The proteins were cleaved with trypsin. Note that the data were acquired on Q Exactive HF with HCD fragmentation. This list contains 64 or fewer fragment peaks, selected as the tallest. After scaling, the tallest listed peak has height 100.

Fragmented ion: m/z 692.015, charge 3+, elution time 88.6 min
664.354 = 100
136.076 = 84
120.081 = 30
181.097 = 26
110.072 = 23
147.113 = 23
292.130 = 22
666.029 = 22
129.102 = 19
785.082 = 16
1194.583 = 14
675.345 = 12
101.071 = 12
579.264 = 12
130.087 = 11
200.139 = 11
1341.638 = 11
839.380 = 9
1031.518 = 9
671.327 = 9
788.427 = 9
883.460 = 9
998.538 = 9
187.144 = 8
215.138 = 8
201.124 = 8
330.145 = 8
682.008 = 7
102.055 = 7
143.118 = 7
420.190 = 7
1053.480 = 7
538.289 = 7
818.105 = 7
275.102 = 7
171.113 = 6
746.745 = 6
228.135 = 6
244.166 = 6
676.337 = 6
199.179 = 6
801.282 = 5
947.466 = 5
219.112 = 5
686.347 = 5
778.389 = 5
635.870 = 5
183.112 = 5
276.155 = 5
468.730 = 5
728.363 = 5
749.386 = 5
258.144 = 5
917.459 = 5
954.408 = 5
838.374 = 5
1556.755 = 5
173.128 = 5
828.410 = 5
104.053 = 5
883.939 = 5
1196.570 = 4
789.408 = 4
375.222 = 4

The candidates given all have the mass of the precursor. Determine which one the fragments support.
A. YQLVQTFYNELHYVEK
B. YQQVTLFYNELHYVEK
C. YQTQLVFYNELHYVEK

Option B.

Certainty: 99%
Matched peaks: 147.113: y1 | 276.155: y2 | 375.222: y3 | 538.289: y4 | 675.345: y5 | 788.427: y6 | 917.459: y7 | 1031.518: y8 | 1194.583: y9 | 1341.638: y10 | 671.327: y10^2 | 778.389: y12^2 | 292.130: b2 | 420.190: b3 | 129.102: y1-18 | 130.087: y1-17 | 258.144: y2-18 | 883.460: y14-17^2 | 947.466: y15-17^2 | 275.102: b2-17 | 686.347: prec-17^3 | 173.128: int(VT-28) | 183.112: int(VT-18) | 187.144: int(TL-28) | 200.139: int(QV-28) | 201.124: int(VT) | 215.138: int(TL) | 228.135: int(QV) | 101.071: immonium Q | 102.055: immonium E | 110.072: immonium H | 120.081: immonium F | 136.076: immonium Y